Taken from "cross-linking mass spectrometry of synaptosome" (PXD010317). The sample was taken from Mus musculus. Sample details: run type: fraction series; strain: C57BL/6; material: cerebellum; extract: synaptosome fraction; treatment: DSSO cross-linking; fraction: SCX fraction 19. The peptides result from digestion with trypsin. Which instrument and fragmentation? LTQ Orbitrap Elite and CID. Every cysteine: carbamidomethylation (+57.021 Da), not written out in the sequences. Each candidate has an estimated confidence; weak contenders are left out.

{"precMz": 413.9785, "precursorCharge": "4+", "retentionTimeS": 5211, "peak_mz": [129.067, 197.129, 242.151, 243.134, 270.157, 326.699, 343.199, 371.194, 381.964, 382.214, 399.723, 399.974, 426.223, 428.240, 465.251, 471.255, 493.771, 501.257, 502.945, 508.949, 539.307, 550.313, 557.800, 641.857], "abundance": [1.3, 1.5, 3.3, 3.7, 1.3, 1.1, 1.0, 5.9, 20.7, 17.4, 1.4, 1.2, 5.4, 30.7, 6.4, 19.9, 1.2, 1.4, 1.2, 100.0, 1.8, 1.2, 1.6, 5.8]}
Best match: GALEPDRYVILGGHR
Posterior probability: 0.90
Formula: C73H117N23O21
Precursor mass error: +3.3 ppm
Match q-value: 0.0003
Source protein: Glutamate carboxypeptidase 2 (Folh1, O35409)
Protein positions: 366-380
Taxon: Mus musculus
Observed mass: 1651.885 Da
Stretches of unproven order: P5-V9, G12-R15
Peak labels: 426.223 = y4, 539.307 = y5 +L, 270.157 = y5++, 326.699 = y6++ +I, 641.857 = y11++, 428.240 = y11+++, 471.255 = y12+++ +E, 508.949 = y13+++ +L, 381.964 = y13++++, 399.723 = y14++++ +A, 129.067 = b2 +GA, 242.151 = b3 +L, 371.194 = b4 +E, 501.257 = b9++, 557.800 = b10++ +I, 343.199 = a4, 243.134 = int LE, 382.214 = y13++++ isotope, 399.974 = y14++++ isotope